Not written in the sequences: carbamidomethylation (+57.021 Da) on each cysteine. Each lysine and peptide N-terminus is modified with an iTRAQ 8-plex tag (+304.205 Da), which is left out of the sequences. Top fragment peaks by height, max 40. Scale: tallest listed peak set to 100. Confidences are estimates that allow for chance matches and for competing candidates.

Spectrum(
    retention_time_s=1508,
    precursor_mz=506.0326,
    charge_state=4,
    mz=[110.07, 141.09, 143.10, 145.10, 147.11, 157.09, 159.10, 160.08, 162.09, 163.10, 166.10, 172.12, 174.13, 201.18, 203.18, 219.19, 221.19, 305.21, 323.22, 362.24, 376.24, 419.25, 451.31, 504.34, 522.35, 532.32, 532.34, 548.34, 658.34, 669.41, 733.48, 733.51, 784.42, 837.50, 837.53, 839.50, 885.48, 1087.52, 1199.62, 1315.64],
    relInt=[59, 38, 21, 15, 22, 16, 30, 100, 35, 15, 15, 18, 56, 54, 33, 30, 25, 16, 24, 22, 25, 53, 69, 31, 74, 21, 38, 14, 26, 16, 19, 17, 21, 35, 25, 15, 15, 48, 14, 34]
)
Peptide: NIHDTSDLDAIAK
Conf.: confident, 99%
Modified residues: only the fixed ones; Matched intensity: 33%; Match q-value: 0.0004; Protein's organism: Mus musculus; Neutral mass: 2020.101 Da; Order not shown by the fragments: S6-D7, L8-D9, A10-I11
Fragment ions:
mz,ion
305.21,whole tag
419.25,b1
451.31,y1
504.34,a2
522.35,y2
532.34,b2
669.41,b3
784.42,b4
885.48,b5
1087.52,b7
1315.64,b9

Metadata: The specimen is from Mus musculus. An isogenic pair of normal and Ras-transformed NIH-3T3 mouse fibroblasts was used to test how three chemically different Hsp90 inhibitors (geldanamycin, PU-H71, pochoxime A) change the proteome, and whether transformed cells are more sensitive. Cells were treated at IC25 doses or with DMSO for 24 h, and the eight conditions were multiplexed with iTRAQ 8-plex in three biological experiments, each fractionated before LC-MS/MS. Recorded for this sample: material: cultured fibroblast cells; time: 24 h treatment; medium: DMEM with 10% fetal bovine serum; mixed in run: normal NIH-3T3 and Ras-transformed NIH-3T3 cells treated with vehicle (DMSO), geldanamycin, PU-H71 or pochoxime A. Digestion enzyme: trypsin. Tandem mass spectra were obtained on TripleTOF 5600.